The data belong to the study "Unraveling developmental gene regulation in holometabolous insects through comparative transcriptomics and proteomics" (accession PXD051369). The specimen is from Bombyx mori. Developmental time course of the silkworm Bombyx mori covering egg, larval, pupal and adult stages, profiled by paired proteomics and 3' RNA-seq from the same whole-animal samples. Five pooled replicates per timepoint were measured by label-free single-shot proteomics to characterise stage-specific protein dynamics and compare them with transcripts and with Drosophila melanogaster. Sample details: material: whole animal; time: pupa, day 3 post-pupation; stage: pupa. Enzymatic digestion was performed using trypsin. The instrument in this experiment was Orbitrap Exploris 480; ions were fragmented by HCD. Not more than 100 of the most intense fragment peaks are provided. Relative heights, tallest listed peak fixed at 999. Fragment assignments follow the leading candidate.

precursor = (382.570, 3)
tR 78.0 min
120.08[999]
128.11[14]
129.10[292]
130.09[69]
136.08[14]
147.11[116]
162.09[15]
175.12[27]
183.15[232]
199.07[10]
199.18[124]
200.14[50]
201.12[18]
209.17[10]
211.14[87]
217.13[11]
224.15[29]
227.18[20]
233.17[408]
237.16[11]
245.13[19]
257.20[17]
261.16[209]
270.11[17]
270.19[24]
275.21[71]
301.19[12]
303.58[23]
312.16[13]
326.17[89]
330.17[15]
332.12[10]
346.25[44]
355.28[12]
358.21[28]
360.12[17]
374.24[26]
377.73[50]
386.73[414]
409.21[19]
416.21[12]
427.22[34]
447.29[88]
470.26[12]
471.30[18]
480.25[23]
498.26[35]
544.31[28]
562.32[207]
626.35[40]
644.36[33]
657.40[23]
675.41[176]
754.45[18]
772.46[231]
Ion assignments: {"120.08": "Imm-F", "129.10": "y1-H2O", "130.09": "y1-NH3", "147.11": "y1", "183.15": "internal IP-CO", "199.18": "internal LI-CO", "200.14": "internal AK", "211.14": "internal IP", "224.15": "y4²⁺", "227.18": "internal LI", "233.17": "a2", "257.20": "y2-H2O", "261.16": "b2", "275.21": "y2", "301.19": "internal TAK", "312.16": "internal LDT-H2O", "326.17": "internal PLD", "330.17": "internal LDT", "346.25": "y3", "374.24": "b3", "377.73": "y7-H2O²⁺", "386.73": "y7²⁺", "416.21": "internal DTAK", "427.22": "internal PLDT", "447.29": "y4", "471.30": "b4", "498.26": "internal PLDTA", "544.31": "y5-H2O", "562.32": "y5", "626.35": "internal PLDTAK", "657.40": "y6-H2O", "675.41": "y6", "754.45": "y7-H2O", "772.46": "y7"}
First choice: FLIPLDTAKK
Posterior probability: 99%
Not ruled out: -
Elemental formula: C55H92N12O14; Intensity explained: 92%; Bond coverage: 8 of 9; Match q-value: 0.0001; Measured neutral mass: 1144.688 Da; Residues whose order the peaks leave open: F1-L2